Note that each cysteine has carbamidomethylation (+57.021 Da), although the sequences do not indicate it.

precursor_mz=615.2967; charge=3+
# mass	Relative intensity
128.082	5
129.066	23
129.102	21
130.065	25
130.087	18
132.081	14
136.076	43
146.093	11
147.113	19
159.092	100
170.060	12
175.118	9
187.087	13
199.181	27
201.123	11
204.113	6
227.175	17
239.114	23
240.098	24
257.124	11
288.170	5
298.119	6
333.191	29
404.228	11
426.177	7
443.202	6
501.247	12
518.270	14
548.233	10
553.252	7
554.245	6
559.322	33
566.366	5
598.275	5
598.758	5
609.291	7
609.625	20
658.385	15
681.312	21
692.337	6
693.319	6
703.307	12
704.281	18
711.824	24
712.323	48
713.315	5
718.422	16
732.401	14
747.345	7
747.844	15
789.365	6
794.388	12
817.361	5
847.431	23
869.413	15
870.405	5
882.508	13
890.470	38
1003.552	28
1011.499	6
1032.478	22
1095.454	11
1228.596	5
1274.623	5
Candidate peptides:
- QQWQQLYDTLNAWK and a sodium ion in place of a proton (+21.982 Da), position not fixed by the fragments	90%
Source protein: Eukaryotic translation initiation factor 3 subunit M (EIF3M, Q7L2H7) | Location: 345-358
Interpreted peaks:
147.11,y1
333.19,y2
404.23,y3
518.27,y4
732.40,y6
869.41,y7
1032.48,y8
794.39,y12++
257.12,b2
443.20,b3
129.10,y1-H2O
130.09,y1-NH3
501.25,y4-NH3
692.34,y11-H2O++
239.11,b2-H2O
240.10,b2-NH3
426.18,b3-NH3
553.25,b4-H2O
681.31,b5-H2O
1095.45,b8-NH3
609.29,prec-H2O+++
609.63,prec-NH3+++
136.08,immonium Y
159.09,immonium W

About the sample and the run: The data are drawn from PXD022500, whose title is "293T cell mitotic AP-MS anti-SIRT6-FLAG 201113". The sample was sourced from Homo sapiens. Sample details: strain: HEK293T; material: cells; treatment: paclitaxel (mitotic arrest); time: mitosis; medium: DMEM with 10% fetal bovine serum; extract: anti-FLAG immunoprecipitation, in-gel digest. Protease: trypsin. MS instrument: Q Exactive HF | fragmentation: HCD.